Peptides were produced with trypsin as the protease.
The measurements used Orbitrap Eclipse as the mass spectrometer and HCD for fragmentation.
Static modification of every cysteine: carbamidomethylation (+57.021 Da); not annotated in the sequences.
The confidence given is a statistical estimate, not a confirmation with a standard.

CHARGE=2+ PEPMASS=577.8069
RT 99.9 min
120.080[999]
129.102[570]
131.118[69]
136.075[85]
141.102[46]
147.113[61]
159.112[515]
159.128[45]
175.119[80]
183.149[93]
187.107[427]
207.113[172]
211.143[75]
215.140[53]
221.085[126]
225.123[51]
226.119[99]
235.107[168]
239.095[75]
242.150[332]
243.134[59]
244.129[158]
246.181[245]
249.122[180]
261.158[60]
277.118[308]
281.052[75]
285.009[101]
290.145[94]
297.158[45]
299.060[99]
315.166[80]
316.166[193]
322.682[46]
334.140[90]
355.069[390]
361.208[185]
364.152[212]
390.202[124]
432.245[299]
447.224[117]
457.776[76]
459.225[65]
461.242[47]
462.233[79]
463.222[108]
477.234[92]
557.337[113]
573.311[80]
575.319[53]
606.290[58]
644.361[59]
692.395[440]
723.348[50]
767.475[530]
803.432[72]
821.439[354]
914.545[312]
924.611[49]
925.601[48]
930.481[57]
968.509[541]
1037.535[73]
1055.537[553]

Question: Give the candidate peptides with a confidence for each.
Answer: VSFELFADKV (99%)

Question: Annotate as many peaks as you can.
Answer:
120.080 → imm(F)
1055.537 → y9
968.509 → y8
159.112 → a2
692.395 → y6
187.107 → b2
821.439 → y7
277.118 → int. FE
432.245 → y4
246.181 → y2
364.152 → int. SFE
316.166 → b3-H2O
361.208 → y3
249.122 → int. FE-CO
207.113 → int. SF-CO
235.107 → int. SF
244.129 → int. DK
390.202 → int. FEL
447.224 → int. LFAD
463.222 → b4
477.234 → int. SFEL
334.140 → int. FAD
315.166 → int. ADK
462.233 → int. FADK
1037.535 → b9
803.432 → y7-H2O
261.158 → int. LF
243.134 → int. EL
215.140 → int. EL-CO
225.123 → int. EL-H2O
461.242 → int. ELFA

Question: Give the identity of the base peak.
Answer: The peak at m/z 120.080 belongs to imm(F), i.e. the immonium ion of phenylalanine.

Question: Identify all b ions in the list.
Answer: b2, b4 and b9.

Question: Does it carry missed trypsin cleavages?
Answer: After K9; 1 in total.